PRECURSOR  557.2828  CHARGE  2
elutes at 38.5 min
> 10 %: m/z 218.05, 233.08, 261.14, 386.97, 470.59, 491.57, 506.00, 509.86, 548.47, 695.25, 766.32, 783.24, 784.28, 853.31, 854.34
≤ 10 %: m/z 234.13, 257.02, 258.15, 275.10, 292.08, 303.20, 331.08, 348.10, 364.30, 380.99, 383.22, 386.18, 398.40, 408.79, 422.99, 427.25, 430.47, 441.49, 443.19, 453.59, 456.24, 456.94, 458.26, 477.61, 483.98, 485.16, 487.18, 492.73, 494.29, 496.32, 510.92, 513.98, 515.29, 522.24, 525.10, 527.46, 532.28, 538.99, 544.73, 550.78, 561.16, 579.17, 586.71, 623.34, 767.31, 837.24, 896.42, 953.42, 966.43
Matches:
1. FISAYQEQK (prob. 0.99)
PTMs: none; Formula: C51H76N12O16; Monoisotopic mass: 1112.5502 Da; Precursor error: +0.7 ppm; Explained intensity: 46%; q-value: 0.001; From protein: Farnesyl diphosphate synthase (HMPREF0389_00511, D6GSF3); Protein positions: 5-13; Taxon: Filifactor alocis; Measured neutral mass: 1112.551 Da; Order not fixed by the main ion series: Q6-E7, Q8-K9
Matched peaks:
m/z 275.10: y2
m/z 532.28: y4
m/z 695.25: y5
m/z 766.32: y6
m/z 853.31: y7
m/z 966.43: y8
m/z 261.14: b2
m/z 348.10: b3
m/z 386.18: y3-H2O
m/z 515.29: y4-NH3
m/z 233.08: a2
m/z 548.47: p-H2O^2
m/z 767.31: y6 isotope
m/z 854.34: y7 isotope

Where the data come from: The material is from Filifactor alocis. The study compares the whole proteomes of a Filifactor alocis reference strain and nine clinical oral isolates by label-free quantification, in triplicate cultures per strain. Strains carrying the RTX toxin gene ftxA are compared with strains lacking it. Sample details: material: cells; medium: fastidious anaerobe agar; time: 3 days; extract: tryptic digest (PreOmics iST). The proteins had been digested by trypsin. MS2 spectra: HCD, acquired on Orbitrap Fusion. Fragment masses are of low resolution, good to about 0.5 m/z.